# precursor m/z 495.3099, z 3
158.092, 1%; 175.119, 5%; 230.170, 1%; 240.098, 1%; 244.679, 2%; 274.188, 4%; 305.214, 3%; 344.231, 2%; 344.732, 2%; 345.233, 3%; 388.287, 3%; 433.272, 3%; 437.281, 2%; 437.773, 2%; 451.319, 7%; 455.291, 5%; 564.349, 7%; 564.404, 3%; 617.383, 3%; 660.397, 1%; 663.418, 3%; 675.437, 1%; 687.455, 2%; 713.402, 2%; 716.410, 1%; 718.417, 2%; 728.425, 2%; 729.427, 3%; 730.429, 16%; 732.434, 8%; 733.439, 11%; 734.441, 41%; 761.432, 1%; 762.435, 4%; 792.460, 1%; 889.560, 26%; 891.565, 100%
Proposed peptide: K(+304.21)MVEQLK(+304.21) (favoured); (+304.21)-KMVEQLK(+304.21) (outside chance)
Peaks accounted for (top candidate):
* 451.319 = y1
* 564.404 = y2
* 564.349 = b2
* 663.418 = b3
* 792.460 = b4
* 675.437 = y3-NH3
* 305.214 = cleaved tag

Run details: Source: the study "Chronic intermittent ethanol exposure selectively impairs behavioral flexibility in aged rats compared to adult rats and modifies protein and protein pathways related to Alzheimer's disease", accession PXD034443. Material from Rattus norvegicus was analysed. Recorded for this sample: material: hippocampus; time: young adult (8 weeks old at start); extract: phosphopeptide enrichment; tmt mix: ethanol gavage and water gavage rats; fraction: 10. The protein sample was treated with trypsin for digestion. Mass spectrometer used: Q Exactive HF.